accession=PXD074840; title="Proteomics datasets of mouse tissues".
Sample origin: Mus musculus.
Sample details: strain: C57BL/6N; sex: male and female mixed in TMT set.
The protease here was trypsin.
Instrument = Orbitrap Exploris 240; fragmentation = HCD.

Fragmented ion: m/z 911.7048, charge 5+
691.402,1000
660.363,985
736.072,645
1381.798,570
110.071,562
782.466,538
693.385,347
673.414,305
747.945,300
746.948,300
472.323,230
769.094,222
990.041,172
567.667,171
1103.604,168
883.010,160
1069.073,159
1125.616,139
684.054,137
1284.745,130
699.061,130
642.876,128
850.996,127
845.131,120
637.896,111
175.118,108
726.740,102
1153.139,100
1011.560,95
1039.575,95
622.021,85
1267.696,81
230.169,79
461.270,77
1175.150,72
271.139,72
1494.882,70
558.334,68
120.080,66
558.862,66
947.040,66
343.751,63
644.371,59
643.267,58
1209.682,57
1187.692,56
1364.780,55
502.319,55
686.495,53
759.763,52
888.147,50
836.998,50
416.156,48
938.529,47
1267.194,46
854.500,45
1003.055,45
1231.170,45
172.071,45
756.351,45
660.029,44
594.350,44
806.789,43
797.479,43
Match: (+229.16)-VK(+229.16)PGYLGTAFAHYDVQVIDEQGNVLPPGK(+229.16)EGDIAIR 99%
PTMs: a TMT 6/10/11-plex tag on the N-terminus, a TMT 6/10/11-plex tag on K2 and a TMT 6/10/11-plex tag on K29; Chemical formula: C199[13C]12H332N49[15N]3O59; Monoisotopic mass: 4553.4891 Da; Explained intensity: 93%; Backbone bonds with an ion: 26 of 35; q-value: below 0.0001; Neutral mass: 4553.488 Da; Stretches of unproven order: V1-K2, P3-Y5, G7-T8, G28-E30, G31-D32, I33-I35
Peak assignments:
691.402,1000 (y11^2+)
660.363,985 (b14^3+)
736.072,645 (b16^3+)
1381.798,570 (y11)
110.071,562 (H immonium)
782.466,538 (b11^2+)
693.385,347 (b15^3+)
673.414,305 (b9^2+)
747.945,300 (y12^2+)
746.948,300 (b10^2+)
472.323,230 (y4)
769.094,222 (b17^3+)
990.041,172 (b14^2+)
567.667,171 (b12^3+)
1103.604,168 (b16^2+)
883.010,160 (y15^2+)
1069.073,159 (y18^2+)
1125.616,139 (y19^2+)
684.054,137 (unassigned)
1284.745,130 (y10)
699.061,130 (unassigned)
642.876,128 (y10^2+)
850.996,127 (b12^2+)
845.131,120 (b19^3+)
637.896,111 (b8^2+)
175.118,108 (y1)
726.740,102 (unassigned)
1153.139,100 (b17^2+)
1011.560,95 (y17^2+)
1039.575,95 (b15^2+)
622.021,85 (b13^3+)
1267.696,81 (b19^2+ isotope)
230.169,79 (intact tag)
461.270,77 (y11^3+)
1175.150,72 (y20^2+)
271.139,72 (GNV internal)
1494.882,70 (y12)
558.334,68 (unassigned)
120.080,66 (F immonium)
558.862,66 (b6^2+)
947.040,66 (y16^2+)
343.751,63 (b2^2+)
644.371,59 (y6)
643.267,58 (unassigned)
1209.682,57 (b18^2+)
1187.692,56 (y9)
1364.780,55 (y11-NH3)
502.319,55 (b5^2+)
686.495,53 (b2)
759.763,52 (unassigned)
888.147,50 (b20^3+)
836.998,50 (unassigned)
416.156,48 (HYD internal)
938.529,47 (y16-NH3^2+)
1267.194,46 (b19^2+)
854.500,45 (y14^2+)
1003.055,45 (y17-NH3^2+)
1231.170,45 (unassigned)
172.071,45 (GN internal)
756.351,45 (unassigned)
660.029,44 (unassigned)
594.350,44 (y9^2+)
806.789,43 (b18^3+)
797.479,43 (y13^2+)